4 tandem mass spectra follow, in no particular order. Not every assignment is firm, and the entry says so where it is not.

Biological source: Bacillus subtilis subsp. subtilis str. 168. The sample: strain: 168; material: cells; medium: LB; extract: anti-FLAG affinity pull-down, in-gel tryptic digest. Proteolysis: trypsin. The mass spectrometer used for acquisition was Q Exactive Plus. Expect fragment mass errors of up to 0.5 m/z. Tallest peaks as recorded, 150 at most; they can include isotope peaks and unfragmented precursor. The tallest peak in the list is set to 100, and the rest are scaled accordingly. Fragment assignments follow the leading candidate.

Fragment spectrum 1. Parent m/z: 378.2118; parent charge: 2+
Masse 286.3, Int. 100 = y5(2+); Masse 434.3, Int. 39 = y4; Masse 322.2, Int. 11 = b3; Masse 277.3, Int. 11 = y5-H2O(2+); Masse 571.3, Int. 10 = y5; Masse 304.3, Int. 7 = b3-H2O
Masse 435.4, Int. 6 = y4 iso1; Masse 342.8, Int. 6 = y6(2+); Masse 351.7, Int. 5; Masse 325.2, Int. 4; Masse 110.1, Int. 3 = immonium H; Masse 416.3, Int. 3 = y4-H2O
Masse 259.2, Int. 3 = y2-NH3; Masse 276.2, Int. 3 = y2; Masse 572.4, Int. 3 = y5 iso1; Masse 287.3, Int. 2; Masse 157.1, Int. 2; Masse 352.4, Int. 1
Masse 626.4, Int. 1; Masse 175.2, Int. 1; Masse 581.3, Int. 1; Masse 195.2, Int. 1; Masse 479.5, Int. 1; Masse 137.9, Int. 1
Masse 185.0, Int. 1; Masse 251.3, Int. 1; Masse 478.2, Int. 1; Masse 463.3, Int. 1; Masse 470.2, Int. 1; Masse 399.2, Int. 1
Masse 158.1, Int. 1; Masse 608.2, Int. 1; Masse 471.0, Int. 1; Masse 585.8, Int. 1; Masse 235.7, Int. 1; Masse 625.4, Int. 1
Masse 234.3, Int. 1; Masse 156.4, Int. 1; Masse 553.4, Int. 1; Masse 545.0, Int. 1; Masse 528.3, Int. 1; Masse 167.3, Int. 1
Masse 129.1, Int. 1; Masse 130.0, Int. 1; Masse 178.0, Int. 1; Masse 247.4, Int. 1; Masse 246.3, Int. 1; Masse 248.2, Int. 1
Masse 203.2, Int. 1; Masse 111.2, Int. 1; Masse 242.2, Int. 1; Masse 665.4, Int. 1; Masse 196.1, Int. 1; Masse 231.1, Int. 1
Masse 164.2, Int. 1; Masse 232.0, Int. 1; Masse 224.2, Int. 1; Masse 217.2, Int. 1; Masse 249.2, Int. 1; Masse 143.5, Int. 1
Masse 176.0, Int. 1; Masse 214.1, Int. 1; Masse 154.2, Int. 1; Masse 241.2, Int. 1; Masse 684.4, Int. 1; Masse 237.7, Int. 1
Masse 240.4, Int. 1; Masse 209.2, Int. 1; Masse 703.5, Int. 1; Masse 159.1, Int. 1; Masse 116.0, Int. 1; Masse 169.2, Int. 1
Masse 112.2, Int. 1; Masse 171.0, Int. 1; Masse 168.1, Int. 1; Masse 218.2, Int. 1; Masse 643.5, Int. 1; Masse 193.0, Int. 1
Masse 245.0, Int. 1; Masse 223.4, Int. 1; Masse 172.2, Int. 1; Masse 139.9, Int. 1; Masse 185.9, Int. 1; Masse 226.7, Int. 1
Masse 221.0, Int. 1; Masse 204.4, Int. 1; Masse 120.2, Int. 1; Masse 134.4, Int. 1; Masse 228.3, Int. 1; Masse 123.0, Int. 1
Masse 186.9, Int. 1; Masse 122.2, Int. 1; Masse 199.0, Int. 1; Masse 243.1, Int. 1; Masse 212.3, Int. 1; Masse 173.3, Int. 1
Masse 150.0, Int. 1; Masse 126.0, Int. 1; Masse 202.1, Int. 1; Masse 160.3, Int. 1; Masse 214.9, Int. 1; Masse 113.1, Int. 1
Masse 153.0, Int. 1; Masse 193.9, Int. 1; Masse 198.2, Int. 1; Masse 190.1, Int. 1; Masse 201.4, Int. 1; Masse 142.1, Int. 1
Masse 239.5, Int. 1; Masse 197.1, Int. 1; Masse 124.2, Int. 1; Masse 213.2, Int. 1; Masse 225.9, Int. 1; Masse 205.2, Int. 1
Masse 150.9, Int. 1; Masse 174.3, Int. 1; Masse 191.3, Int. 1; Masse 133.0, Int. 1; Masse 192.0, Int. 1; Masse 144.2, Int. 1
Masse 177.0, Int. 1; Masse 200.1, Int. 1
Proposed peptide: ALHGTTR
Match probability: 0.90
Alternatives: none
Chemical formula: C31H54N12O10 | Share of listed intensity explained: 86% | Protein: Large ribosomal subunit protein uL6 (rplF, P46898) | Residues: 64-70 | Measured neutral mass: 754.409 Da | Order taken from the database: G4-T5, T6-R7

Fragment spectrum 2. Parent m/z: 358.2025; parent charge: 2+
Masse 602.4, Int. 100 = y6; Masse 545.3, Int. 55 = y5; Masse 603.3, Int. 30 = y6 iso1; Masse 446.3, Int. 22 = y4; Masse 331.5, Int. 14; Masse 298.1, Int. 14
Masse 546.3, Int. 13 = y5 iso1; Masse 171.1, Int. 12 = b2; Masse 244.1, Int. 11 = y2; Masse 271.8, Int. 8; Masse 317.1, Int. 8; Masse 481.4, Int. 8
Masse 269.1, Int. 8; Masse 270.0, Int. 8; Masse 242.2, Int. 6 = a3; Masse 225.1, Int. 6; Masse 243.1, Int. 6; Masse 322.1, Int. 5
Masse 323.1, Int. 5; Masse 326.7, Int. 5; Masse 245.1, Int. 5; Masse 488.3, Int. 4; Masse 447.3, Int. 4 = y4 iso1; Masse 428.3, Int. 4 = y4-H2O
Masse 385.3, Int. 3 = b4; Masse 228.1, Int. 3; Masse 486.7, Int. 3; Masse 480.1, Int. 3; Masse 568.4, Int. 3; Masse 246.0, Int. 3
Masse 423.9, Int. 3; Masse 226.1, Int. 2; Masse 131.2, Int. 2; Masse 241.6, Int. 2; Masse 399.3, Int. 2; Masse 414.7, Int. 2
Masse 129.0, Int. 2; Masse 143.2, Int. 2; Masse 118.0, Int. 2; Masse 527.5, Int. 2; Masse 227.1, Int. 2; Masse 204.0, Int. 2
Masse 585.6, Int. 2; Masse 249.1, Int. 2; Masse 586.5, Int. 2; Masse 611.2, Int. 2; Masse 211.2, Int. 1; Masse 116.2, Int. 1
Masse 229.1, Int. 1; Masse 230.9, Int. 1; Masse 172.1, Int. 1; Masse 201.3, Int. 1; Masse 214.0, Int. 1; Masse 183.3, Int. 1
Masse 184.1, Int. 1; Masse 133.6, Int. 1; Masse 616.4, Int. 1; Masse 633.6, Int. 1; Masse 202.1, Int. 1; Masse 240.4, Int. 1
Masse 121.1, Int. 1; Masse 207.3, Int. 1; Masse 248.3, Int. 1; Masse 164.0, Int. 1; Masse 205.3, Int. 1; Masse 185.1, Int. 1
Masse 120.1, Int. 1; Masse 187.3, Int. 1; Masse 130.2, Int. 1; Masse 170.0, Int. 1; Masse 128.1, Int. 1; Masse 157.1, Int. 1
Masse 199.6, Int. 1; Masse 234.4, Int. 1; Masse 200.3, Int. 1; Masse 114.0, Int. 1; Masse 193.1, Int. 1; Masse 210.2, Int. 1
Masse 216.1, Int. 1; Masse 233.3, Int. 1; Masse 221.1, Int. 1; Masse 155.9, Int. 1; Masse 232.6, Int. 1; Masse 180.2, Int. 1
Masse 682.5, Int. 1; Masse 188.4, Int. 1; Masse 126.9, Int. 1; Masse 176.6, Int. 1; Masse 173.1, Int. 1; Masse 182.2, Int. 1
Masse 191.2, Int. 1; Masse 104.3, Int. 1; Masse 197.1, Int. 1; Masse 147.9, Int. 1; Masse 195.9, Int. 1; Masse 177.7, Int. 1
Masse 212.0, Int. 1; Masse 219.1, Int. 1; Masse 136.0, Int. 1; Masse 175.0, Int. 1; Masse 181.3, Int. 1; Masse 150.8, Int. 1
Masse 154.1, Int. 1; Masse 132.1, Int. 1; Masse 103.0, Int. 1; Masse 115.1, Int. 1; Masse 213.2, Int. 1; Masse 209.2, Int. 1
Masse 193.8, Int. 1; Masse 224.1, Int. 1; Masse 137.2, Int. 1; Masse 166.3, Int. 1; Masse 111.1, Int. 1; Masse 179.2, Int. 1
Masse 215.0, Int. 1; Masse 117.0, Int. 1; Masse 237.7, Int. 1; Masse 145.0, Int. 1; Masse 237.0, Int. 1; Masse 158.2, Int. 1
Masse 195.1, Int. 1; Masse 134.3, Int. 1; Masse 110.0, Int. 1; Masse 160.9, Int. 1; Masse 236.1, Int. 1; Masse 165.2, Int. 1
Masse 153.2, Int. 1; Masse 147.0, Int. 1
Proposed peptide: IGVDSPK
Match probability: 0.90
Alternatives: none
Chemical formula: C31H54N8O11 | Share of listed intensity explained: 58% | Protein: SPbeta prophage-derived uncharacterized protein YonH (yonH, O31950) | Residues: 68-74 | Measured neutral mass: 714.390 Da | Order taken from the database: P6-K7

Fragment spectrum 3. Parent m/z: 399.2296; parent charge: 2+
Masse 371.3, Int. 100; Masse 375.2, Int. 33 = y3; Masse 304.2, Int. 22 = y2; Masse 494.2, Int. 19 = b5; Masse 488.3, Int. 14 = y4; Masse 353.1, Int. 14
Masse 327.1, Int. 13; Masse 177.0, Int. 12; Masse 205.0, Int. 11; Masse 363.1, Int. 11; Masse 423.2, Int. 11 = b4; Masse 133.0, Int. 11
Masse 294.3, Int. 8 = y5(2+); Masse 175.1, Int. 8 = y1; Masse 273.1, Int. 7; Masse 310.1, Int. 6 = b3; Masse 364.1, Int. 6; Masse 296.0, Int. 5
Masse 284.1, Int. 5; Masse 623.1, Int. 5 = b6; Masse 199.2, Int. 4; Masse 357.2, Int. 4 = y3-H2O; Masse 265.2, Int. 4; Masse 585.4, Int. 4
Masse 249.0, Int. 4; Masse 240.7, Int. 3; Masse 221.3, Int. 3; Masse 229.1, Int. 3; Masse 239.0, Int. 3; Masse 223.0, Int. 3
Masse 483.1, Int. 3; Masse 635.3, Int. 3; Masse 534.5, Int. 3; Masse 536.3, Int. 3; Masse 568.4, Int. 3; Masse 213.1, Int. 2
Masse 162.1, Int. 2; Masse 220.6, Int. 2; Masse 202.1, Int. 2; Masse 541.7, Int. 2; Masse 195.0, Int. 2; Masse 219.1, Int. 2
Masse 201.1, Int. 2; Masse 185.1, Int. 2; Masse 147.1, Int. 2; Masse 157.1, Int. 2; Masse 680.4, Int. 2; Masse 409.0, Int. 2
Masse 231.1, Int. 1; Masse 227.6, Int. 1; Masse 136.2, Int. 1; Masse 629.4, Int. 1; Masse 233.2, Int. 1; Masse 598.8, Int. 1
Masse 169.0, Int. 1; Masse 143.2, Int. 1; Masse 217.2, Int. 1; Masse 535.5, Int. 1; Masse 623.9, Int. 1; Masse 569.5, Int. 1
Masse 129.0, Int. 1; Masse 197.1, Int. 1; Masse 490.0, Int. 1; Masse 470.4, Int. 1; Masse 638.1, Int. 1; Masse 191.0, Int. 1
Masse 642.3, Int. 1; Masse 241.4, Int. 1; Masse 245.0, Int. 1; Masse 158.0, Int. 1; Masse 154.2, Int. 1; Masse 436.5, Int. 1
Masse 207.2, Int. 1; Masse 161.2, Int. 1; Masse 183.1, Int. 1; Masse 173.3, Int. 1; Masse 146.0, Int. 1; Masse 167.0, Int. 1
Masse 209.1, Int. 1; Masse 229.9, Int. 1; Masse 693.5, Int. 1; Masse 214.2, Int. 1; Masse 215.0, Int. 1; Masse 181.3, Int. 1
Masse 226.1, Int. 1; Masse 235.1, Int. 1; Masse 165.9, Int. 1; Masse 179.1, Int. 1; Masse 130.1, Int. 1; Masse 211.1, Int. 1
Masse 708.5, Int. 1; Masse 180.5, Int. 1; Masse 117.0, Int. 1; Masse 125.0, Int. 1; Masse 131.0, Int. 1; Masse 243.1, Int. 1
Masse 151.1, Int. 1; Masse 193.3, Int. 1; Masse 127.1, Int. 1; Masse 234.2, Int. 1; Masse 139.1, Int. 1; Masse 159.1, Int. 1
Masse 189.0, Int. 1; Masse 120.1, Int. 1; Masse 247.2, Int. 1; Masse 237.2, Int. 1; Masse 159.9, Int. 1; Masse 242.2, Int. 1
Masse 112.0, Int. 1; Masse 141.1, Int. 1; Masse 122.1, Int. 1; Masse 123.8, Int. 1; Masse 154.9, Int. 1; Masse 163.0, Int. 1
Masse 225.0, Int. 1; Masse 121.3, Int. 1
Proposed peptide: [Gln->pyro-Glu]-QVVLAER
Match probability: 0.75
Alternatives: none
Measured neutral mass: 796.445 Da

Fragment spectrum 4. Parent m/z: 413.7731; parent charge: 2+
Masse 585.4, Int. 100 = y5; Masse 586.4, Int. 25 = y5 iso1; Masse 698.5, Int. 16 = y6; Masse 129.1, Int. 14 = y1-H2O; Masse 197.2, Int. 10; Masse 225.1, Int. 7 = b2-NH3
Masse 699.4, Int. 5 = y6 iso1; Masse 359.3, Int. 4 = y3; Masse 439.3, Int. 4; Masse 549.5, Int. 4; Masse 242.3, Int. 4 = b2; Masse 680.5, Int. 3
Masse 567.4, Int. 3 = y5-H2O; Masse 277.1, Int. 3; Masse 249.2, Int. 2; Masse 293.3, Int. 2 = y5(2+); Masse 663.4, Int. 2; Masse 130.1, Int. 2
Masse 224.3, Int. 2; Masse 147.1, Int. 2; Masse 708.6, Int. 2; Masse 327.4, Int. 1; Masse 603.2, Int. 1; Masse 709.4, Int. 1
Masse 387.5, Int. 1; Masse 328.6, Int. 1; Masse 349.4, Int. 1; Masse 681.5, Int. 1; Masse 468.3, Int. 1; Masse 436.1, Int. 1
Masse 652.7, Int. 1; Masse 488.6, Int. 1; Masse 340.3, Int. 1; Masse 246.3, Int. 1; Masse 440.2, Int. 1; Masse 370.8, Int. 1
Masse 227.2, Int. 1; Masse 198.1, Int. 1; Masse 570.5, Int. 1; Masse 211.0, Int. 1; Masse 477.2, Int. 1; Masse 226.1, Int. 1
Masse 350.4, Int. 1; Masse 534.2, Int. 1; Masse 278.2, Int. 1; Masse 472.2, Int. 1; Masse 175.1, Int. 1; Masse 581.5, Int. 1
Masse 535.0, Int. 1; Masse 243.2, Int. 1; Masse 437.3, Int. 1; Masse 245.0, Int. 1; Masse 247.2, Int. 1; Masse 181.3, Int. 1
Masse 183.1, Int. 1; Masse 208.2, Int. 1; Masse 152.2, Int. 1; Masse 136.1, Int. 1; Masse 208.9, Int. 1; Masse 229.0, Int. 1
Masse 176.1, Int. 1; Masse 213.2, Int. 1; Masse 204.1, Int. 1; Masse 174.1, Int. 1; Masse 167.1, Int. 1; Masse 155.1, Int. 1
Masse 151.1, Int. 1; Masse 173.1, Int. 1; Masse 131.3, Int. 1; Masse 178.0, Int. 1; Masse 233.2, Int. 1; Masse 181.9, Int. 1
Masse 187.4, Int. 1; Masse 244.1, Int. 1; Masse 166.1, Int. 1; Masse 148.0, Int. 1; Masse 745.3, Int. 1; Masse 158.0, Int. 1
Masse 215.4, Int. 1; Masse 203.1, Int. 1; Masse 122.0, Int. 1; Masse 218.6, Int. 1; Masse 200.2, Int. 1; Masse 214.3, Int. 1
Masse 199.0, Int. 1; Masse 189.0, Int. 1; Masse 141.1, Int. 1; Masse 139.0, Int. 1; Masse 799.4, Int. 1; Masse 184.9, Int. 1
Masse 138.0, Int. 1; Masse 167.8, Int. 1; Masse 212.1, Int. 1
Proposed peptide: KIPELVK
Match probability: 0.75
Alternatives: none
Measured neutral mass: 825.532 Da